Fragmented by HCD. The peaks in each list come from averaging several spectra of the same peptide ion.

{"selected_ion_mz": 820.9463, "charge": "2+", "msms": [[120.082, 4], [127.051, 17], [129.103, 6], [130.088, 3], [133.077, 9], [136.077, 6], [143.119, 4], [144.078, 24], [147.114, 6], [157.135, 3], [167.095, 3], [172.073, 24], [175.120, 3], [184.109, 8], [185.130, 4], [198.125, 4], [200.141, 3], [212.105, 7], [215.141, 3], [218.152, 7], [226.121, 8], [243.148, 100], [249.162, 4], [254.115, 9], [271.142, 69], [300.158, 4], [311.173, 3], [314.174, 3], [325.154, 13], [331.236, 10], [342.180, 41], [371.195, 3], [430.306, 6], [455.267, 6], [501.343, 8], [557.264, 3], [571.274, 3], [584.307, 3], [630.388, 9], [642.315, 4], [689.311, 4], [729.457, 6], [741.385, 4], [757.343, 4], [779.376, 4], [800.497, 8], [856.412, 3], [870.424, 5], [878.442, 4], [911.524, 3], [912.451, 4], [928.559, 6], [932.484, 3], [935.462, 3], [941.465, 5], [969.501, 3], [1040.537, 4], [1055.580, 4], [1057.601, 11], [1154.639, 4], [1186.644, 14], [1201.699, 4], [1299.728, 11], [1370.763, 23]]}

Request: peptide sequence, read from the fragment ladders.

The precursor is at m/z 820.9463, its charge is 2+, and its neutral mass is 1639.878 Da.

The y series is read from the C-terminus and starts from water plus a proton (19.018):
y1 147.114: +128.096 = K
y2 218.152: +71.038 = A
y3 331.236: +113.084 = L/I
y4 430.306: +99.070 = V
y5 501.343: +71.037 = A
y6 630.388: +129.045 = E
y7 729.457: +99.069 = V
y8 800.497: +71.040 = A
y9 928.559: +128.062 = Q
y10 1057.601: +129.042 = E
y11 1186.644: +129.043 = E
y12 1299.728: +113.084 = L/I
y13 1370.763: +71.035 = A
MH+ - last y ion: 270.12 = an unread stretch

The b-ion series, read from the N-terminus, with a start of 1.007 (one proton):
b? 172.073: +171.066 = possibly G + N
b? 271.142: +99.069 = V
b? 342.180: +71.038 = A
b? 455.267: +113.087 = L/I
b? 584.307: +129.040 = E
b? 912.451: +328.144 = an unread stretch

That gives <171.066>VALEEQAVEAVLAK; these steps do not settle the rest. Each L may be isoleucine.

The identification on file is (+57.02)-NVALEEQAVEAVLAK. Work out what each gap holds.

171.066 = (+57.02)-N (calculated 171.064)
Calculated mass 1639.878 Da; observed 1639.878 Da.

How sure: confident
Annotated peaks: 147.114 = y1, 218.152 = y2, 331.236 = y3, 430.306 = y4, 501.343 = y5, 630.388 = y6, 729.457 = y7, 800.497 = y8, 928.559 = y9, 1057.601 = y10, 1186.644 = y11, 1299.728 = y12, 1370.763 = y13, 172.073 = b1, 271.142 = b2, 342.180 = b3, 455.267 = b4, 584.307 = b5, 912.451 = b8, 129.103 = y1-H2O, 130.088 = y1-NH3, 200.141 = y2-H2O, 911.524 = y9-NH3, 254.115 = b2-NH3, 325.154 = b3-NH3, 144.078 = a1, 243.148 = a2, 157.135 = internal-AL-CO, 185.130 = internal-AL, 300.158 = internal-AVE, 314.174 = internal-ALE, 371.195 = internal-AVEA